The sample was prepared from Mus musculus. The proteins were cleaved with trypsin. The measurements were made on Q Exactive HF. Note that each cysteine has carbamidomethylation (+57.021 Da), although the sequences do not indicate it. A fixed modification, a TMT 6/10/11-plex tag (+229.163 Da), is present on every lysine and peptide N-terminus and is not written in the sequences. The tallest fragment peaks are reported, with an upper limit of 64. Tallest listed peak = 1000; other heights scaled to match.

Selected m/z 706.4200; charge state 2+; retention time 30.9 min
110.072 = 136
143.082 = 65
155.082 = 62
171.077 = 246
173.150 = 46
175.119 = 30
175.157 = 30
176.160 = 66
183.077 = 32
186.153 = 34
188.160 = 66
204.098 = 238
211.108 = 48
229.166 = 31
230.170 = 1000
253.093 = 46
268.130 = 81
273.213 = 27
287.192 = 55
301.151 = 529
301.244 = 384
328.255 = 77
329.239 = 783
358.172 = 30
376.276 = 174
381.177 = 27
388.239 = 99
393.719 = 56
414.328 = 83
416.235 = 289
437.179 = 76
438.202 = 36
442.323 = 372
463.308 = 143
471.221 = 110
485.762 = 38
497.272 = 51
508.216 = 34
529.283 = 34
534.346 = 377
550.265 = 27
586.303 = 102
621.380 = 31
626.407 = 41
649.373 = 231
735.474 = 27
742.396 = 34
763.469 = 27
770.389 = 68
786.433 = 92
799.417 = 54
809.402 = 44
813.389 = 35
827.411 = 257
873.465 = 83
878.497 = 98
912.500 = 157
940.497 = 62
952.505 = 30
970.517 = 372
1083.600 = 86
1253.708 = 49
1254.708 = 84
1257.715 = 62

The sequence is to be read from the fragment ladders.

Converting the precursor at m/z 706.4200 (2+) to neutral mass gives 1410.825 Da.

The y ladder begins at 19.018 (water plus a proton) and is read from the C-terminus:
y1 376.276: +357.258 = K(+229.16)
y2 463.308: +87.032 = S
y3 534.346: +71.038 = A
y4 649.373: +115.027 = D
y5 786.433: +137.060 = H
y6 873.465: +87.032 = S
y7 970.517: +97.052 = P
y8 1083.600: +113.083 = L/I
The gap from the last y ion to the whole peptide (MH+) is 328.23, which corresponds to V with the terminal +229.16

b ions read from the N-terminal end; the starting point is a proton (1.007):
b1 329.239: +328.232 = V with the terminal +229.16
b2 442.323: +113.084 = L/I
b4 626.407: +184.084 = perhaps P + S (order unknown)
b5 763.469: +137.062 = H
b6 878.497: +115.028 = D
Taking water and the last b ion from MH+ leaves 515.33 = a gap of unknown composition

Calculated mass 1410.824 Da; matched peptide VLPSHDASK. The ladders do not distinguish L from I.

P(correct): 99%
Ion assignments: 376.28: y1+; 463.31: y2+; 534.35: y3+; 649.37: y4+; 786.43: y5+; 393.72: y5++; 873.47: y6+; 970.52: y7+; 485.76: y7++; 1083.60: y8+; 329.24: b1+; 442.32: b2+; 626.41: b4+; 763.47: b5+; 878.50: b6+; 952.51: y7-H2O+; 301.24: a1+; 414.33: a2+; 735.47: a5+; 253.09: int HD; 437.18: int PSHD; 508.22: int PSHDA; 110.07: imm. H; 230.17: tag ion